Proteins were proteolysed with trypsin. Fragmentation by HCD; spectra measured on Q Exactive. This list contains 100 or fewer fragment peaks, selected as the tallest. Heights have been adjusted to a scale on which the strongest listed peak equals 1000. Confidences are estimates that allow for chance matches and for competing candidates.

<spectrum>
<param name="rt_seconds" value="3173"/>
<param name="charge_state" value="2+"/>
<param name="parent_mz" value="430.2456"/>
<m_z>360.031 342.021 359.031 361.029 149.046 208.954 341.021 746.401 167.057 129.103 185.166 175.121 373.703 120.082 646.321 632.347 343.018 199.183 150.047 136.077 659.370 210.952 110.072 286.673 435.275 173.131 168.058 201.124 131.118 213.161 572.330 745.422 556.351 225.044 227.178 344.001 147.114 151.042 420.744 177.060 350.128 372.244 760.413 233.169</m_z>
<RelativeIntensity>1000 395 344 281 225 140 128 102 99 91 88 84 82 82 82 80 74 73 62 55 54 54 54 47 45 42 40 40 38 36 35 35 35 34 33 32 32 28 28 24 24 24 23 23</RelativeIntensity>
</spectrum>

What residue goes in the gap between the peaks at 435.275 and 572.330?
The match is histidine (H): gap 137.055, residue mass 137.059.

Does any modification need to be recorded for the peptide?
No, there is none to report.

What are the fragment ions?
175.12 -> y1+ +R | 435.28 -> y3+ +FI | 572.33 -> y4+ +H | 286.67 -> y4++ | 659.37 -> y5+ +S | 746.40 -> y6+ +S | 373.70 -> y6++ | 201.12 -> b2+ +LS | 173.13 -> a2+ | 110.07 -> immonium H | 120.08 -> immonium F

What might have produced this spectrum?
LSSHFIR
Reliability: very high, 98%

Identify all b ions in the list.
b2.

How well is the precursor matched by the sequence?
The mass error is +6.3 ppm, as the calculated m/z is 430.2429.

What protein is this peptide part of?
Zinc finger protein 771 (ZNF771, Q7L3S4), residues 270 to 276.

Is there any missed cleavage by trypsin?
Missed cleavages: none.